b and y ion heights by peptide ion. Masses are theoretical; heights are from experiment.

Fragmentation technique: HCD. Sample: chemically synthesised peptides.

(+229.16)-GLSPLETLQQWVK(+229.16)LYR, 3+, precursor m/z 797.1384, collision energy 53
175.119 = 26 "y1",
287.192 = 53 "b1",
338.182 = 7 "y2",
400.276 = 47 "b2",
451.266 = 5 "y3",
487.308 = 100 "b3",
584.361 = 4 "b4",
697.445 = 20 "b5",
808.524 = 3 "y4",
826.487 = 17 "b6",
907.593 = 2 "y5",
927.535 = 5 "b7",
1040.619 = 1 "b8",
1093.672 = 2 "y6",
1168.677 = 1 "b9",
1221.731 = 1 "y7"

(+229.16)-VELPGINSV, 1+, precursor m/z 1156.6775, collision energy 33
319.161 = 2 "y3",
329.239 = 18 "b1",
458.281 = 100 "b2",
571.365 = 92 "b3",
586.320 = 42 "y6",
668.418 = 6 "b4",
699.404 = 7 "y7",
725.440 = 20 "b5",
838.524 = 17 "b6",
952.567 = 10 "b7",
1039.599 = 4 "b8"

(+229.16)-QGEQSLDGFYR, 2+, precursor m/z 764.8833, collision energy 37
175.119 = 27 "y1",
338.182 = 5 "y2",
358.229 = 18 "b1",
415.250 = 6 "b2",
485.251 = 2 "y3",
542.272 = 100 "y4",
544.293 = 18 "b3",
657.299 = 4 "y5",
672.351 = 14 "b4",
759.383 = 16 "b5",
770.383 = 2 "y6",
857.415 = 5 "y7",
872.468 = 5 "b6",
985.474 = 6 "y8",
987.494 = 23 "b7",
1044.516 = 14 "b8",
1114.516 = 2 "y9",
1171.538 = 11 "y10",
1191.584 = 4 "b9"

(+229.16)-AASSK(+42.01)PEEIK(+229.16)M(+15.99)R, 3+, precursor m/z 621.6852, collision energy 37
175.119 = 55 "y1",
301.207 = 40 "b1",
322.154 = 3 "y2",
358.711 = 3 "b5++",
372.244 = 22 "b2",
396.752 = 11 "y4++",
459.276 = 20 "b3",
461.273 = 16 "y5++",
471.758 = 3 "b7++",
536.280 = 2 "b8++",
546.308 = 31 "b4",
574.321 = 13 "y7++",
716.414 = 100 "b5",
746.406 = 6 "y10++",
771.451 = 27 "b10++",
781.924 = 6 "y11++",
813.467 = 24 "b6",
844.968 = 12 "b11++",
942.509 = 17 "b7",
1071.552 = 11 "b8",
1147.634 = 5 "y7",
1184.636 = 5 "b9"

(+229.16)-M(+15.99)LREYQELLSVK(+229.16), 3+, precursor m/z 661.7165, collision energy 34
238.176 = 1 "y2++",
323.699 = 3 "b3++",
338.234 = 1 "y4++",
376.276 = 54 "y1",
377.206 = 2 "b1",
388.220 = 5 "b4++",
469.752 = 3 "b5++",
475.344 = 33 "y2",
490.290 = 1 "b2",
533.781 = 5 "b6++",
562.376 = 100 "y3",
598.303 = 39 "b7++",
654.845 = 38 "b8++",
675.460 = 54 "y4",
711.387 = 18 "b9++",
747.430 = 6 "y10++",
754.903 = 8 "b10++",
775.433 = 2 "b4",
788.544 = 19 "y5",
803.972 = 11 "y11++",
917.587 = 6 "y6",
1045.646 = 1 "y7",
1195.598 = 2 "b7",
1208.709 = 1 "y8",
1308.682 = 1 "b8"

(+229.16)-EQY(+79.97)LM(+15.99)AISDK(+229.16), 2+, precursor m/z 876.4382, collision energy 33
359.213 = 29 "b1",
376.276 = 100 "y1",
487.271 = 14 "b2",
491.303 = 14 "y2",
578.335 = 39 "y3",
691.419 = 17 "y4",
730.301 = 12 "b3",
762.456 = 12 "y5",
843.385 = 16 "b4",
909.491 = 6 "y6",
1061.458 = 5 "b6",
1174.542 = 5 "b7",
1376.601 = 9 "b9"

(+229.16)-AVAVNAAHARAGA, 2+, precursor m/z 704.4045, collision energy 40
301.207 = 100 "b1",
400.276 = 54 "b2",
471.313 = 66 "b3",
570.381 = 21 "b4",
653.348 = 20 "y7",
684.424 = 26 "b5",
755.461 = 37 "b6",
826.498 = 44 "b7",
838.428 = 28 "y9",
937.496 = 40 "y10",
963.557 = 21 "b8",
1008.533 = 60 "y11",
1107.602 = 37 "y12"